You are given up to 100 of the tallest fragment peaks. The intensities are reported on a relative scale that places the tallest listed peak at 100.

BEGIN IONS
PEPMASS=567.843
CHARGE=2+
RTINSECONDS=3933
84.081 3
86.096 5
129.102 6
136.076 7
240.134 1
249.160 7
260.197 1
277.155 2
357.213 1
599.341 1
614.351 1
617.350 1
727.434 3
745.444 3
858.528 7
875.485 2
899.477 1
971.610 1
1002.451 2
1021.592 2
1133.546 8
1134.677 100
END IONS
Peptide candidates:
1. YIIKDLEKL - high
Matched intensity: 87%
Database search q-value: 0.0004
Order not shown by the fragments: D5-E7, K8-L9
Assigned peaks:
260.197: y2
617.350: y5
745.444: y6
858.528: y7
971.610: y8
277.155: b2
875.485: b7
599.341: y5-H2O
727.434: y6-H2O
249.160: a2
1134.677: precursor
357.213: int(IKD)
84.081: immonium K-NH3
86.096: immonium L/I
136.076: immonium Y

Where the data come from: The sample was sourced from Homo sapiens. Sample details: run type: fraction series; strain: SK-N-MC expressing HLA-A*02:01; material: cells; health: Ewing sarcoma; treatment: untreated; extract: HLA class I peptides (bb7.2 immunoprecipitation); fraction: 6. Was there a digestion step? No, the peptides were measured without protease treatment. Spectra from Orbitrap Fusion.